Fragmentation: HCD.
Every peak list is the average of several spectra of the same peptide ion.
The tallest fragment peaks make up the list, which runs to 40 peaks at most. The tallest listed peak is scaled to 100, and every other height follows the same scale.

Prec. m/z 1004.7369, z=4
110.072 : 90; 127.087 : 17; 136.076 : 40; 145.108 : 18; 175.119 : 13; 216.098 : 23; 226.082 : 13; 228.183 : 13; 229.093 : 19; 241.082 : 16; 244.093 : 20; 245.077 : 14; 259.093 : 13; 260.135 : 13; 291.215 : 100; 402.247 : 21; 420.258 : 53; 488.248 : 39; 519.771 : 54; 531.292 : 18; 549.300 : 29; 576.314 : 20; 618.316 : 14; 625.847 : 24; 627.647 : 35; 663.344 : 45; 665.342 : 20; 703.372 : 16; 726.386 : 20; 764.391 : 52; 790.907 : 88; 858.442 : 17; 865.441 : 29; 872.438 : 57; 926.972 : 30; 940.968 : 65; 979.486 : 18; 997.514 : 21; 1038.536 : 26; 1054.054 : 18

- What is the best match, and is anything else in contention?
  (+144.10)-DLDYK(+144.10)DIVSNEYHILVNTDEEENNTTNEEK(+144.10)
Match probability: 99%

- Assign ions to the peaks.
  110.072 imm(H), 136.076 imm(Y), 145.108 tag ion, 216.098 internal NT, 226.082 internal NE-H2O, 229.093 internal NN, 241.082 internal EE-H2O, 244.093 internal NE, 245.077 internal DE, 259.093 internal EE, 260.135 b1, 291.215 y1, 402.247 y2-H2O, 420.258 y2, 488.248 b3, 519.771 b6²⁺, 531.292 y3-H2O, 549.300 y3, 576.314 b7²⁺, 625.847 b8²⁺, 627.647 b13³⁺, 663.344 y4, 665.342 b14³⁺, 726.386 b10²⁺, 764.391 y5, 790.907 b11²⁺, 865.441 y6, 872.438 b12²⁺, 940.968 b13²⁺, 979.486 y7, 997.514 b14²⁺, 1038.536 b6, 1054.054 b15²⁺

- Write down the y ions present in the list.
  y1, y2, y3, y4, y5, y6 and y7.